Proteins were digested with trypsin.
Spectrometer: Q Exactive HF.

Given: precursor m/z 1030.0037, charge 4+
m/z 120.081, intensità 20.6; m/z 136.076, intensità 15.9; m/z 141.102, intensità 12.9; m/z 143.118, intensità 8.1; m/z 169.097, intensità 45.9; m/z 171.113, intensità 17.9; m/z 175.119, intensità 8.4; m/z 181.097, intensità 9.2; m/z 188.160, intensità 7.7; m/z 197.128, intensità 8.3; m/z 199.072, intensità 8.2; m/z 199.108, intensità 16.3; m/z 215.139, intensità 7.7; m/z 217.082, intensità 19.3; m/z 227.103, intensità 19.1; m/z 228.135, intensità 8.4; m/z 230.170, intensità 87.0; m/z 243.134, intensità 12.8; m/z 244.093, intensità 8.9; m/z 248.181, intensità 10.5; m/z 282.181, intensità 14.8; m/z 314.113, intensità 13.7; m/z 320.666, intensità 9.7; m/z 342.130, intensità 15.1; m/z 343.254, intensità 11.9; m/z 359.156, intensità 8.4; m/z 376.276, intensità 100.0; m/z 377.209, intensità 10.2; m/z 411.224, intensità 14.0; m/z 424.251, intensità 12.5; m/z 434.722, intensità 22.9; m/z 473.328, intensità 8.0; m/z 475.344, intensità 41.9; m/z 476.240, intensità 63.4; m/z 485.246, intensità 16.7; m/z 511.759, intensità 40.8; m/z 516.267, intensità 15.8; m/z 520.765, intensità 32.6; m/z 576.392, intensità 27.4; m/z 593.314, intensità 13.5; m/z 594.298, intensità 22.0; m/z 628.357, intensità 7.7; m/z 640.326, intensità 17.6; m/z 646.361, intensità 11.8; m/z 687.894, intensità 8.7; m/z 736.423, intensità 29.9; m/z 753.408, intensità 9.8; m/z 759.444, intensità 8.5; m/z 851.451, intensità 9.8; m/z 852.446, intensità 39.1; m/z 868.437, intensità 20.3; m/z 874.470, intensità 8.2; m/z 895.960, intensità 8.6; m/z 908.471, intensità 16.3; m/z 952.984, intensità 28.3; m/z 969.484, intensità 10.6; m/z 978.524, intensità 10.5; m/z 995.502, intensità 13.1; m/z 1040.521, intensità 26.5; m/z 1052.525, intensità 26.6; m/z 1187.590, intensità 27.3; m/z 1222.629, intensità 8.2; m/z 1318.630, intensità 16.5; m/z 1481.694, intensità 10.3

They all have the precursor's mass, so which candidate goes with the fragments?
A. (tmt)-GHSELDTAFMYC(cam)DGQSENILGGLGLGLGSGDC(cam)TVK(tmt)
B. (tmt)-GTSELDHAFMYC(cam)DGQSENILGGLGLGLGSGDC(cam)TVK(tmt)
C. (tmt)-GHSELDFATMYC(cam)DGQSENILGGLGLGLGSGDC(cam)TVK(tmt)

(A)

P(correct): 0.99
What each peak is:
ion	m/z
F immonium	120.081
Y immonium	136.076
int LG-CO	143.118
int LG	171.113
int SE-H2O	199.072
int EL-CO	215.139
int SE	217.082
int NI	228.135
tag ion	230.170
int EL	243.134
int EN	244.093
b4(2+)	320.666
y1	376.276
b5(2+)	377.209
b2	424.251
b6(2+)	434.722
y2	475.344
b7-H2O(2+)	476.240
b7(2+)	485.246
b8-H2O(2+)	511.759
b8(2+)	520.765
y3	576.392
b9(2+)	594.298
b4	640.326
y4	736.423
b5	753.408
y5	851.451
b6	868.437
y6	908.471
b7	969.484
y7	995.502
b8	1040.521
y8	1052.525
b9	1187.590
y10	1222.629
b10	1318.630
b11	1481.694